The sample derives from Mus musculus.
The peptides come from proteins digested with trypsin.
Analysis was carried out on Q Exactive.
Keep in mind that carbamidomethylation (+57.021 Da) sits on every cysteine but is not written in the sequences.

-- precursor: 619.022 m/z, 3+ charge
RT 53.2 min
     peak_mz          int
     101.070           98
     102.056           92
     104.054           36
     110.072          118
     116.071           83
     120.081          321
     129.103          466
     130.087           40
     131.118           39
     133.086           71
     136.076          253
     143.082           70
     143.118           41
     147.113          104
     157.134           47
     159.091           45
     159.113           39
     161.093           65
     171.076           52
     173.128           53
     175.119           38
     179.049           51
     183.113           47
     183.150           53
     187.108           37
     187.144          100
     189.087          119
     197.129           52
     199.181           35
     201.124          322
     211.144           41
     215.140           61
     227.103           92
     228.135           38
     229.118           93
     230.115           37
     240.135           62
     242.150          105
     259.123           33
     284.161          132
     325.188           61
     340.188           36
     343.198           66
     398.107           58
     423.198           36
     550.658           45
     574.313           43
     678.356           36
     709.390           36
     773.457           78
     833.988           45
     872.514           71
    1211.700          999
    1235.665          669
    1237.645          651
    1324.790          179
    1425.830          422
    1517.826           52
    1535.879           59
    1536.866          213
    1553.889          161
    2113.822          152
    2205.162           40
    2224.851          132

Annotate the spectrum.
  1211.70 y11
  129.10 y1-H2O
  1425.83 y13
  1536.87 y14-NH3
  1324.79 y12
  1553.89 y14
  284.16 b3-H2O
  189.09 b2
  147.11 y1
  101.07 Q immonium
  102.06 E immonium
  773.46 y7
  872.51 y8
  343.20 y6-NH3++
  161.09 a2
  1535.88 y14-H2O
  171.08 b2-H2O
  833.99 y15++
  574.31 y5
  130.09 y1-NH3
  340.19 internal-LPE

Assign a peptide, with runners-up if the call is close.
{"STLQTLPEIVAKEAQVK": 0.99}